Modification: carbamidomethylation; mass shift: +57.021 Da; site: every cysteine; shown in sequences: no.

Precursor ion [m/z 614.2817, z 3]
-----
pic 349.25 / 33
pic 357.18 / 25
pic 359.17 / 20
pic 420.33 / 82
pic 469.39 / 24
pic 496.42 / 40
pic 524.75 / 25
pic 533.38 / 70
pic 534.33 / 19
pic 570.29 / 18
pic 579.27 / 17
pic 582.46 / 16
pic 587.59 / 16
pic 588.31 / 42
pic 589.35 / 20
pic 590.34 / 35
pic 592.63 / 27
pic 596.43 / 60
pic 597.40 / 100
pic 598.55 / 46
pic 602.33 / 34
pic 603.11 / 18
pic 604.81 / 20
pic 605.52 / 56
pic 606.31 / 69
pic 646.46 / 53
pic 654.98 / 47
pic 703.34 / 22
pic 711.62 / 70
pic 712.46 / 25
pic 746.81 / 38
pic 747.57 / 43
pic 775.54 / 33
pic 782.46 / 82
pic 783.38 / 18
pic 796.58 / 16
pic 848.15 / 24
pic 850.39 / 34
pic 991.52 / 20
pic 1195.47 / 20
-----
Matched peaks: 782.46 -> b14++, 420.33 -> y4+, 711.62 -> b12++, 533.38 -> y5+, 606.31 -> b5+, 646.46 -> y6+, 654.98 -> b11++, 496.42 -> y9++, 746.81 -> b13++, 850.39 -> b7+, 349.25 -> y3+, 775.54 -> y7+, 524.75 -> b9-H2O++, 848.15 -> b15++, 469.39 -> b8++, 703.34 -> b6+, 359.17 -> b3-NH3+, 991.52 -> y9+, 1195.47 -> b10+, 534.33 -> y5+ isotope
Potential peptides:
#1 MEDTEPFSEELLAAMK | 99%
Modified residues: none | Molecular formula: C79H125N17O29S2 | Theoretical neutral mass: 1839.8271 Da | Precursor mass error: -2.1 ppm | Matched intensity: 56% | Backbone bonds with an ion: 11 of 15 | Species: Magallana gigas

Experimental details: Organism: Magallana gigas. The protein sample was treated with trypsin for digestion. Fragment tolerance: 0.5 m/z.